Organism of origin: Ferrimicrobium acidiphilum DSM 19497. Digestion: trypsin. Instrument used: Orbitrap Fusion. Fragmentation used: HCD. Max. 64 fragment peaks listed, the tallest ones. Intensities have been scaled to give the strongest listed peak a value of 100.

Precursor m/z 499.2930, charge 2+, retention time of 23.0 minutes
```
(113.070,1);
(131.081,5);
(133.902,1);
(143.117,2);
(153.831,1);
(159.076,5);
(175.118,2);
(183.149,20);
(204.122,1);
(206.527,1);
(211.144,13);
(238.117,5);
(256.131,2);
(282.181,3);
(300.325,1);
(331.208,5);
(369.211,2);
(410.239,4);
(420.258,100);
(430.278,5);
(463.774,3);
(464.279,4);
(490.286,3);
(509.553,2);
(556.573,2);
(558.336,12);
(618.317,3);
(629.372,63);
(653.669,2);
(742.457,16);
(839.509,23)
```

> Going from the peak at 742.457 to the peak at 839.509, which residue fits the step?
Gap: 97.052 | Match: proline (P) | Residue mass: 97.053

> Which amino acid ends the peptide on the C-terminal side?
Arginine, R.

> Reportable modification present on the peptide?
No modifications to list.

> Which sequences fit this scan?
ASPIAQVGVR (prob. 0.99)

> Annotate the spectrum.
a2+	131.081
b2+	159.076
y1+	175.118
internal-PI-CO	183.149
internal-PI	211.144
b3-H2O+	238.117
b3+	256.131
internal-PIA	282.181
y3+	331.208
b4+	369.211
internal-PIAQ	410.239
y8++	420.258
y4+	430.278
y9++	463.774
y9++ isotope	464.279
parent-H2O++	490.286
y5+	558.336
y6+	629.372
y7+	742.457
y8+	839.509